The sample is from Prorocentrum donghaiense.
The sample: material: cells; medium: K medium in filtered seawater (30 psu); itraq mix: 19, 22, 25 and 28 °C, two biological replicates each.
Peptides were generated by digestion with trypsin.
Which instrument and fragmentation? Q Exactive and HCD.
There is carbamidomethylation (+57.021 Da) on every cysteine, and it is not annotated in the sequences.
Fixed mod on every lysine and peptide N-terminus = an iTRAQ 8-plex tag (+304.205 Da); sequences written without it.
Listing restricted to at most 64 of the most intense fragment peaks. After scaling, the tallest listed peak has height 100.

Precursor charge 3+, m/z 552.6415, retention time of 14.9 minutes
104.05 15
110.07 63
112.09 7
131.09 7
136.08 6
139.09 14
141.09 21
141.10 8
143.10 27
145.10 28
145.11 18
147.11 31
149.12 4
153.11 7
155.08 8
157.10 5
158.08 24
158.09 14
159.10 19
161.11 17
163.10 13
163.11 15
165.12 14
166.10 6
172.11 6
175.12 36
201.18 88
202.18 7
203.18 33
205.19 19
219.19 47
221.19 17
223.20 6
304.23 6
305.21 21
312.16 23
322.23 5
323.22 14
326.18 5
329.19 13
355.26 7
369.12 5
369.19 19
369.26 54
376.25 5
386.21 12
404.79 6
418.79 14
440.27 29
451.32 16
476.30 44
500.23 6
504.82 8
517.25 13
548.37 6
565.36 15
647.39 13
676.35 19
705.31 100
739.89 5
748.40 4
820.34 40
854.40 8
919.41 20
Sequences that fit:
1. KVN(+0.98)GMMGPGR [firm]
Modified residues: deamidation on N3
Cleavages seen: 8 of 9
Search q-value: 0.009
Interpreted peaks:
104.05 15 immonium M
110.07 63 none
112.09 7 immonium R-NH3
131.09 7 none
136.08 6 none
139.09 14 none
141.09 21 none
141.10 8 none
143.10 27 none
145.10 28 none
145.11 18 none
147.11 31 none
149.12 4 none
153.11 7 none
155.08 8 none
157.10 5 none
158.08 24 none
158.09 14 y1-NH3+
159.10 19 none
161.11 17 none
163.10 13 none
163.11 15 none
165.12 14 none
166.10 6 none
172.11 6 none
175.12 36 y1+
201.18 88 none
202.18 7 none
203.18 33 none
205.19 19 none
219.19 47 none
221.19 17 none
223.20 6 none
304.23 6 none
305.21 21 tag ion
312.16 23 y3-NH3+
322.23 5 none
323.22 14 none
326.18 5 none
329.19 13 y3+
355.26 7 none
369.12 5 none
369.19 19 y4-NH3+
369.26 54 b1++
376.25 5 none
386.21 12 y4+
404.79 6 none
418.79 14 b2++
440.27 29 none
451.32 16 none
476.30 44 b3++
500.23 6 y5-NH3+
504.82 8 b4++
517.25 13 y5+
548.37 6 none
565.36 15 none
647.39 13 none
676.35 19 none
705.31 100 y7+
739.89 5 none
748.40 4 none
820.34 40 y8+
854.40 8 none
919.41 20 y9+